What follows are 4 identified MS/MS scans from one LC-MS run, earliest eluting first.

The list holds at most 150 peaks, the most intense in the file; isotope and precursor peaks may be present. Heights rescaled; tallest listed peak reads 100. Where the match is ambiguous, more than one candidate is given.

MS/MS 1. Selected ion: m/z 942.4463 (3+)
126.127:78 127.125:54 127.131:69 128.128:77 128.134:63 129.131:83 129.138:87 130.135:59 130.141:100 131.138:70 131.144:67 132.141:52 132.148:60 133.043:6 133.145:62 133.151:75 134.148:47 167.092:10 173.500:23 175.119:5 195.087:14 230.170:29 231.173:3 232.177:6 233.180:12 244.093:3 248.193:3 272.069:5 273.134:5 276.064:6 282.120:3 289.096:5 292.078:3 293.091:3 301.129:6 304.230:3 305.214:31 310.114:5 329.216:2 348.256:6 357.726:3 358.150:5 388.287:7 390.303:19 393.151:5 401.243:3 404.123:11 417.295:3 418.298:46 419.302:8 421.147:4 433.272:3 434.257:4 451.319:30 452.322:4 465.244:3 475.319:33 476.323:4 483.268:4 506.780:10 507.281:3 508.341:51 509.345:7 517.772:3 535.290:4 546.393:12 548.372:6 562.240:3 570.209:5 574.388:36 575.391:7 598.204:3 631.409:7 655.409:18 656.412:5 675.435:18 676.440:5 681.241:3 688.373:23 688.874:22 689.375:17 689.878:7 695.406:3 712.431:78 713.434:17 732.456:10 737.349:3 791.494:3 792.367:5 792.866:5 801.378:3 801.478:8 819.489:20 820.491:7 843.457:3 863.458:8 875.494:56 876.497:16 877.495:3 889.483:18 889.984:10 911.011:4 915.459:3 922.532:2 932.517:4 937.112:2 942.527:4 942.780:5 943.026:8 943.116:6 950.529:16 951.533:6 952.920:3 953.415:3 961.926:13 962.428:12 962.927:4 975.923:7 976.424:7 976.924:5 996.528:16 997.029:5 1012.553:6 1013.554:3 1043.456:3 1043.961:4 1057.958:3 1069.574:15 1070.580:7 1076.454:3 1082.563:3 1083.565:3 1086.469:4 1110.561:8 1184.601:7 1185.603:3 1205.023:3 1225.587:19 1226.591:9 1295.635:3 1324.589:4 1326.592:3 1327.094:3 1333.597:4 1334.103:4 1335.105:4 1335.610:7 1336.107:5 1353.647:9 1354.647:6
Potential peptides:
1) [+304.2071]-LGVTGSMC[+57.0215]DQC[+57.0215]QDGHYGFGK[+304.2071] | 0.99
Peak identities: reporter ion 126.127, reporter ion 127.125, reporter ion 127.131, reporter ion 128.128, reporter ion 128.134, reporter ion 129.131, reporter ion 129.138, reporter ion 130.135, reporter ion 130.141, reporter ion 131.138, reporter ion 131.144, reporter ion 132.141, reporter ion 132.148, imm C(cam) 133.043, reporter ion 133.145, reporter ion 133.151, reporter ion 134.148, internal GH-CO 167.092, internal GH 195.087, internal DQ 244.093, internal HY-CO 273.134, internal C[+57.0215]D 276.064, internal QC[+57.0215] 289.096, internal MC[+57.0215] 292.078, internal HY 301.129, cleaved tag 305.214, internal DGH 310.114, internal GHY 358.150, a(1)+ 390.303, internal C[+57.0215]DQ 404.123, b(1)+ 418.298, b(1)+ isotope 419.302, y(1)+ 451.319, y(1)+ isotope 452.322, b(2)+ 475.319, b(2)+ isotope 476.323, y(6)++ 506.780, y(6)++ isotope 507.281, y(2)+ 508.341, y(2)+ isotope 509.345, y(7)++ 535.290, a(3)+ 546.393, b(3)+ 574.388, b(3)+ isotope 575.391, y(3)+ 655.409, y(3)+ isotope 656.412, b(4)+ 675.435, b(4)+ isotope 676.440, y(4)-NH3+ 695.406, y(4)+ 712.431, y(4)+ isotope 713.434, b(5)+ 732.456, a(6)+ 791.494, y(11)-NH3++ 792.367, y(11)-NH3++ isotope 792.866, b(6)-H2O+ 801.478, b(6)+ 819.489, b(6)+ isotope 820.491, y(5)+ 875.494, y(5)+ isotope 876.497, y(5)+ 2nd isotope 877.495, a(7)+ 922.532, b(7)-H2O+ 932.517, b(7)+ 950.529, b(7)+ isotope 951.533, b(15)++ 975.923, b(15)++ isotope 976.424, b(15)++ 2nd isotope 976.924, y(6)+ 1012.553, y(6)+ isotope 1013.554, y(7)+ 1069.574, y(7)+ isotope 1070.580, a(8)+ 1082.563, a(8)+ isotope 1083.565, b(8)+ 1110.561, y(8)+ 1184.601, y(8)+ isotope 1185.603, b(9)+ 1225.587, b(9)+ isotope 1226.591, y(9)-NH3+ 1295.635, b(10)+ 1353.647, b(10)+ isotope 1354.647

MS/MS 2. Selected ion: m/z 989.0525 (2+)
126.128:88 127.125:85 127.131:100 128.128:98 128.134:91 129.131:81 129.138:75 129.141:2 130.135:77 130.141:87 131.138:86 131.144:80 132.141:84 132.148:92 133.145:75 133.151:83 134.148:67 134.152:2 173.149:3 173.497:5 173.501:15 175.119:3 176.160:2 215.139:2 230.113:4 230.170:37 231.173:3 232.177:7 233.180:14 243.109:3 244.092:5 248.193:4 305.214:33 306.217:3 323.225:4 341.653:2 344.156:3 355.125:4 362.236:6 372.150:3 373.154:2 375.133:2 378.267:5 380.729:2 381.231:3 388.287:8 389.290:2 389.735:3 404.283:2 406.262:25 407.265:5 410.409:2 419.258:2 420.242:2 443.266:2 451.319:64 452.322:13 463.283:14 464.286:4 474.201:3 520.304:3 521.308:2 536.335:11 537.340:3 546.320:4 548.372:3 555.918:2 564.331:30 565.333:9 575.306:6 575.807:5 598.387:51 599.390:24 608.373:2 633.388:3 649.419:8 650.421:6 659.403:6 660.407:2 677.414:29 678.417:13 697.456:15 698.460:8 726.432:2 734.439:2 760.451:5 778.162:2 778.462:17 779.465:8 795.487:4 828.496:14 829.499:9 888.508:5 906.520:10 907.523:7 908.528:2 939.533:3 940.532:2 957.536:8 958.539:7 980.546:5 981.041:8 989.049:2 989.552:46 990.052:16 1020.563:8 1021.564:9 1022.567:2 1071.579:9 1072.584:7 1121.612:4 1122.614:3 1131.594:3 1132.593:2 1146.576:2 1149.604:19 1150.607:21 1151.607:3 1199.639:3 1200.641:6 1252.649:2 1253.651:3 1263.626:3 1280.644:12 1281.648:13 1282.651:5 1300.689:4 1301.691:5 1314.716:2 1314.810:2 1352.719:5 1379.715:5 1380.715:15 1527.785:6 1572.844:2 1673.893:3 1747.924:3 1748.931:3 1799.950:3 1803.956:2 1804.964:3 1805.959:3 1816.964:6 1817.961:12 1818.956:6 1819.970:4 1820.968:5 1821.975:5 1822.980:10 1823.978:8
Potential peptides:
1) [+304.2071]-TGTLTQNEMVFK[+304.2071] | 0.99
Peak identities: reporter ion 126.128, reporter ion 127.125, reporter ion 127.131, reporter ion 128.128, reporter ion 128.134, reporter ion 129.131, reporter ion 129.138, reporter ion 129.141, reporter ion 130.135, reporter ion 130.141, reporter ion 131.138, reporter ion 131.144, reporter ion 132.141, reporter ion 132.148, reporter ion 133.145, reporter ion 133.151, reporter ion 134.148, reporter ion 134.152, internal TL 215.139, internal TQ 230.113, internal QN 243.109, internal NE 244.092, cleaved tag 305.214, cleaved tag isotope 306.217, internal TQN 344.156, internal QNE 372.150, internal NEM 375.133, a(1)+ 378.267, b(1)+ 406.262, b(1)+ isotope 407.265, y(1)+ 451.319, y(1)+ isotope 452.322, b(2)+ 463.283, b(2)+ isotope 464.286, internal NEMV 474.201, a(3)+ 536.335, a(3)+ isotope 537.340, b(3)-H2O+ 546.320, b(3)+ 564.331, b(3)+ isotope 565.333, y(2)+ 598.387, y(2)+ isotope 599.390, a(4)+ 649.419, a(4)+ isotope 650.421, b(4)-H2O+ 659.403, b(4)-H2O+ isotope 660.407, b(4)+ 677.414, b(4)+ isotope 678.417, y(3)+ 697.456, y(3)+ isotope 698.460, b(5)-H2O+ 760.451, b(5)+ 778.462, b(5)+ isotope 779.465, y(4)+ 828.496, y(4)+ isotope 829.499, b(6)-H2O+ 888.508, b(6)+ 906.520, b(6)+ isotope 907.523, b(6)+ 2nd isotope 908.528, y(5)-H2O+ 939.533, y(5)-H2O+ isotope 940.532, y(5)+ 957.536, y(5)+ isotope 958.539, prec-NH3++ 980.546, prec-NH3++ isotope 981.041, prec++ 989.049, b(7)+ 1020.563, b(7)+ isotope 1021.564, b(7)+ 2nd isotope 1022.567, y(6)+ 1071.579, y(6)+ isotope 1072.584, a(8)+ 1121.612, a(8)+ isotope 1122.614, b(8)-H2O+ 1131.594, b(8)-H2O+ isotope 1132.593, b(8)+ 1149.604, b(8)+ isotope 1150.607, b(8)+ 2nd isotope 1151.607, y(7)+ 1199.639, a(9)+ 1252.649, a(9)+ isotope 1253.651, b(9)-NH3+ 1263.626, b(9)+ 1280.644, b(9)+ isotope 1281.648, b(9)+ 2nd isotope 1282.651, y(8)+ 1300.689, y(8)+ isotope 1301.691, b(10)+ 1379.715

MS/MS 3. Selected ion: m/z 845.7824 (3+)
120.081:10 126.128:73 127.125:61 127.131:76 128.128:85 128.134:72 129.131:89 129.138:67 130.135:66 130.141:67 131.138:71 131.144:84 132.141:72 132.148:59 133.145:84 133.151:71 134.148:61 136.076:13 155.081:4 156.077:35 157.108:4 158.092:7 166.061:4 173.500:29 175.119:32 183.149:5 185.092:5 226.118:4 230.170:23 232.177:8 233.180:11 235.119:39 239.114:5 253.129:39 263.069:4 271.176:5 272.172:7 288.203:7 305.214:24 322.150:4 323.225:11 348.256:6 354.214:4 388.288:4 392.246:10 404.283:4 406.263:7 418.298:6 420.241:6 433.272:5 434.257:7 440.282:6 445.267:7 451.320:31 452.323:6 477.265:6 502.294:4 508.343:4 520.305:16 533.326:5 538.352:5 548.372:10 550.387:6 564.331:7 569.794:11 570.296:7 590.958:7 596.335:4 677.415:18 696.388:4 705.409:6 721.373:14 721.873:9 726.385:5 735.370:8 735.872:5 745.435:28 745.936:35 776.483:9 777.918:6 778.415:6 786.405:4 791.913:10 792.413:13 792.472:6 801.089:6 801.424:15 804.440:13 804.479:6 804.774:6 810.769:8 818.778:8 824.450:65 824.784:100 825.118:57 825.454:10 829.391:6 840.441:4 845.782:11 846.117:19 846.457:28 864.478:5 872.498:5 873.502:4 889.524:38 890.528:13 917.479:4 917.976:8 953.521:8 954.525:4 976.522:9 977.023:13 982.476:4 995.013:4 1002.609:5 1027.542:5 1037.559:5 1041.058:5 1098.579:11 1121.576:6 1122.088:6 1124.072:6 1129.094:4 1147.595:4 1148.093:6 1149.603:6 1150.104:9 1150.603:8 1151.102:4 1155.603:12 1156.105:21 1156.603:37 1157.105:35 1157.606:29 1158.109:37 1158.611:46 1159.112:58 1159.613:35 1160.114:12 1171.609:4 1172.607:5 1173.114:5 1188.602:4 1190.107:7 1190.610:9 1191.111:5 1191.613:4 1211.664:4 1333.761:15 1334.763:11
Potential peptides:
1) [+304.2071]-SQPSYDRPSFLPPGPGLM[+15.9949]LR | 0.90
Peak identities: imm F 120.081, reporter ion 126.128, reporter ion 127.125, reporter ion 127.131, reporter ion 128.128, reporter ion 128.134, reporter ion 129.131, reporter ion 129.138, reporter ion 130.135, reporter ion 130.141, reporter ion 131.138, reporter ion 131.144, reporter ion 132.141, reporter ion 132.148, reporter ion 133.145, reporter ion 133.151, reporter ion 134.148, imm Y 136.076, y(1)-H2O+ 157.108, y(1)-NH3+ 158.092, y(1)+ 175.119, y(2)-NH3+ 271.176, y(2)+ 288.203, cleaved tag 305.214, b(1)+ 392.246, y(9)-CH4SO++ 445.267, y(9)++ 477.265, b(2)-H2O+ 502.294, b(2)+ 520.305, b(7)++ 569.794, b(7)++ isotope 570.296, b(10)++ 735.370, b(10)++ isotope 735.872, b(11)++ 791.913, b(11)++ isotope 792.413, y(8)-CH4SO+ 792.472, prec-CH4SO+++ 824.450, prec-CH4SO+++ isotope 824.784, prec-CH4SO+++ 2nd isotope 825.118, prec-CH4SO+++ 3rd isotope 825.454, b(12)++ 840.441, prec+++ 845.782, prec+++ isotope 846.117, prec+++ 2nd isotope 846.457, y(9)-CH4SO+ 889.524, y(9)-CH4SO+ isotope 890.528, b(14)++ 917.479, b(14)++ isotope 917.976, y(9)+ 953.521, y(9)+ isotope 954.525, b(6)+ 982.476, y(10)-CH4SO+ 1002.609, b(19)-NH3++ 1172.607, b(19)-NH3++ isotope 1173.114, y(13)-CH4SO+ 1333.761, y(13)-CH4SO+ isotope 1334.763

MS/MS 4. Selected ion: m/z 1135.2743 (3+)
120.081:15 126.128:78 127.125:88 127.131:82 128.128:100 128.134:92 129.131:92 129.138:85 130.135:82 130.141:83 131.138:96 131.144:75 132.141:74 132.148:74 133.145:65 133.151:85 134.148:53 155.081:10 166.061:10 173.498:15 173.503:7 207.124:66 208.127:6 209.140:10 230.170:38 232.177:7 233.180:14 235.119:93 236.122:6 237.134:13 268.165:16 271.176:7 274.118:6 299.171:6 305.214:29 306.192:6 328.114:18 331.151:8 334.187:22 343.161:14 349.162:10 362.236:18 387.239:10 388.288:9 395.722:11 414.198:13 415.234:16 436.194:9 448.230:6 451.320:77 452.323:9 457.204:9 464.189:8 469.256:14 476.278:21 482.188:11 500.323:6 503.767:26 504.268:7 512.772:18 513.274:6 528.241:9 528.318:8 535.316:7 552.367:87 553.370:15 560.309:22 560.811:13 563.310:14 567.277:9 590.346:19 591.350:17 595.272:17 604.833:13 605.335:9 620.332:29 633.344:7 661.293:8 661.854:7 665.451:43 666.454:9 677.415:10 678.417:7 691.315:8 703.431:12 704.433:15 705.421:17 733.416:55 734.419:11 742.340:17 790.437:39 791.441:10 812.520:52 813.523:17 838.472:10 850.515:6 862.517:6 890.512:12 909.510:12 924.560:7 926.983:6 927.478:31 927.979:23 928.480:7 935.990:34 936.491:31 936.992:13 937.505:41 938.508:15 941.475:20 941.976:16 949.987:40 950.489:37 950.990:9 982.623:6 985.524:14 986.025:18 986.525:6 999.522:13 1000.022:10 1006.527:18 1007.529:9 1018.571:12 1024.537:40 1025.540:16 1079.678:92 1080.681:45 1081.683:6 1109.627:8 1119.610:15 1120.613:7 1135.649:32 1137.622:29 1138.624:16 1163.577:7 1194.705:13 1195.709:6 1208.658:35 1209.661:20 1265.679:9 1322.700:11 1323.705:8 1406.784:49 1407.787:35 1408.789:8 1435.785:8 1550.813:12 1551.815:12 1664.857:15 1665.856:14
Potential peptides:
1) [+304.2071]-GNSGLGFSIAGGIDNPHVPDDPGIFITK[+304.2071] | 0.99
Peak identities: imm F 120.081, reporter ion 126.128, reporter ion 127.125, reporter ion 127.131, reporter ion 128.128, reporter ion 128.134, reporter ion 129.131, reporter ion 129.138, reporter ion 130.135, reporter ion 130.141, reporter ion 131.138, reporter ion 131.144, reporter ion 132.141, reporter ion 132.148, reporter ion 133.145, reporter ion 133.151, reporter ion 134.148, internal PG 155.081, internal PH-CO 207.124, internal PH-CO isotope 208.127, internal HV-CO 209.140, internal PH 235.119, internal PH isotope 236.122, internal HV 237.134, internal PGI 268.165, internal IAGG 299.171, cleaved tag 305.214, internal PDD 328.114, internal PHV 334.187, internal IDN 343.161, internal NPH 349.162, b(1)+ 362.236, internal PGIF 415.234, internal NPHV 448.230, y(1)+ 451.320, y(1)+ isotope 452.323, internal DNPH 464.189, b(2)+ 476.278, internal PDDPG 482.188, internal PGIFI 528.318, a(3)+ 535.316, y(2)+ 552.367, y(2)+ isotope 553.370, b(3)+ 563.310, internal PDDPGI 595.272, b(4)+ 620.332, internal PHVPDD 661.293, y(3)+ 665.451, y(3)+ isotope 666.454, a(5)+ 705.421, b(5)+ 733.416, b(5)+ isotope 734.419, b(6)+ 790.437, b(6)+ isotope 791.441, y(4)+ 812.520, y(4)+ isotope 813.523, a(7)+ 909.510, b(7)+ 937.505, b(7)+ isotope 938.508, b(17)-NH3++ 941.475, b(17)-NH3++ isotope 941.976, b(17)++ 949.987, b(17)++ isotope 950.489, b(17)++ 2nd isotope 950.990, y(6)+ 982.623, b(18)++ 999.522, b(18)++ isotope 1000.022, b(8)-H2O+ 1006.527, b(8)-H2O+ isotope 1007.529, b(8)+ 1024.537, b(8)+ isotope 1025.540, y(7)+ 1079.678, y(7)+ isotope 1080.681, y(7)+ 2nd isotope 1081.683, a(9)+ 1109.627, b(9)-H2O+ 1119.610, b(9)-H2O+ isotope 1120.613, b(9)+ 1137.622, b(9)+ isotope 1138.624, y(8)+ 1194.705, y(8)+ isotope 1195.709, b(10)+ 1208.658, b(10)+ isotope 1209.661, b(11)+ 1265.679, b(12)+ 1322.700, b(12)+ isotope 1323.705, y(10)+ 1406.784, a(13)+ 1407.787, a(13)+ isotope 1408.789, b(13)+ 1435.785, b(14)+ 1550.813, b(14)+ isotope 1551.815, b(15)+ 1664.857, b(15)+ isotope 1665.856

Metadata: organism=Rattus norvegicus. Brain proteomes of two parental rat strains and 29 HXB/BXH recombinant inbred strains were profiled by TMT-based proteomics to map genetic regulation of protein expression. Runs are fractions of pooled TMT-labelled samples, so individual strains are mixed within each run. Sample conditions: material: whole brain. The protein sample was treated with trypsin for digestion. Precursors were fragmented using HCD; instrument: Orbitrap Fusion.